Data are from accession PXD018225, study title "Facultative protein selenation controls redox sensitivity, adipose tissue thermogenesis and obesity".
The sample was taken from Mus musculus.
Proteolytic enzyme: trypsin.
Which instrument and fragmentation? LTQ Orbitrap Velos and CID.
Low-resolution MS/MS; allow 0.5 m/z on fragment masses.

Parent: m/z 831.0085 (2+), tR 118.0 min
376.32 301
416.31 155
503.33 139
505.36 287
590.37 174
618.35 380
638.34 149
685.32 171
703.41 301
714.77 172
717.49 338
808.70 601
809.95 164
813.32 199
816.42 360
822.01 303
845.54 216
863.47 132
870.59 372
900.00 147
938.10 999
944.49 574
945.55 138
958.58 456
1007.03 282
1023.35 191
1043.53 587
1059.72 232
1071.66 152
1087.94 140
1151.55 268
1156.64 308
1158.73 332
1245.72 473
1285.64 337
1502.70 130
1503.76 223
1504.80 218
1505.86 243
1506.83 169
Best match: [TMT6plex]-WSSLLQVIEK[TMT6plex] [very high]
Elemental formula: C72[13C]8H131N15[15N]2O20; Share of listed intensity explained: 56%; Bonds covered: 9 of 9; From protein: E3 ubiquitin-protein ligase listerin (Ltn1, Q6A009); Location: 712-721; Species: Mus musculus; Stretches of unproven order: none
Ions assigned:
| m/z | ion |
|---|---|
| 376.32 | y1 |
| 416.31 | b1 |
| 503.33 | b2 |
| 505.36 | y2 |
| 590.37 | b3 |
| 618.35 | y3 |
| 685.32 | b4-H2O |
| 703.41 | b4 |
| 717.49 | y4 |
| 816.42 | b5 |
| 822.01 | prec-H2O(2+) |
| 845.54 | y5 |
| 944.49 | b6 |
| 945.55 | b6 M+1 |
| 958.58 | y6 |
| 1043.53 | b7 |
| 1071.66 | y7 |
| 1156.64 | b8 |
| 1158.73 | y8 |
| 1245.72 | y9 |
| 1285.64 | b9 |